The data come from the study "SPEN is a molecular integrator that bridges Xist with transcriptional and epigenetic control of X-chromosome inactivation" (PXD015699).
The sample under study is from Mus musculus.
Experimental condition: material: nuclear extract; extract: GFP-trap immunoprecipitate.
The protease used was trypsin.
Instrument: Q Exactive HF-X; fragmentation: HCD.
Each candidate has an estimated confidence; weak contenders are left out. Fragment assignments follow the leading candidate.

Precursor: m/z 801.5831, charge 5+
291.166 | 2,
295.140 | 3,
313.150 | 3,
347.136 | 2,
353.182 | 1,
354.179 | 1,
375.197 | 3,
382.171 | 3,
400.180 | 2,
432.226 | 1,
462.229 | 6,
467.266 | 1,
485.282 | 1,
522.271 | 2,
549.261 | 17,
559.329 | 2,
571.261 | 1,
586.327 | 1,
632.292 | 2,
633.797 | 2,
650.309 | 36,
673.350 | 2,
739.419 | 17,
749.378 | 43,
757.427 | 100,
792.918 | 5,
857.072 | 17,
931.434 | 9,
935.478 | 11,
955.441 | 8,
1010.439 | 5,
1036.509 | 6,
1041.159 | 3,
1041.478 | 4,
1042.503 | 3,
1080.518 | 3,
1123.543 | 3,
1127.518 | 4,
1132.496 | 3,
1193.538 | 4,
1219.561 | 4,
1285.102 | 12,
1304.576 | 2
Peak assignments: internal PGSA at 313.150, y3 at 375.197, internal PGSAS at 400.180, y4 at 462.229, y5 at 549.261, y6-H2O at 632.292, y6 at 650.309, y7 at 749.378, b24(3+) at 857.072, y9 at 935.478, y10 at 1036.509, y11 at 1123.543, b11 at 1193.538, b23(2+) at 1219.561, b24(2+) at 1285.102
Best match: ALMGSFDDKVEDHGVVM[Oxidation]SHPVGIMPGSASTSVVTSSEAR (weak, 55%); alternatively ALMGSFDDKVEDHGVVMSHPVGIM[Oxidation]PGSASTSVVTSSEAR (very weak, 20%); alternatively ALM[Oxidation]GSFDDKVEDHGVVMSHPVGIMPGSASTSVVTSSEAR (very weak, 15%)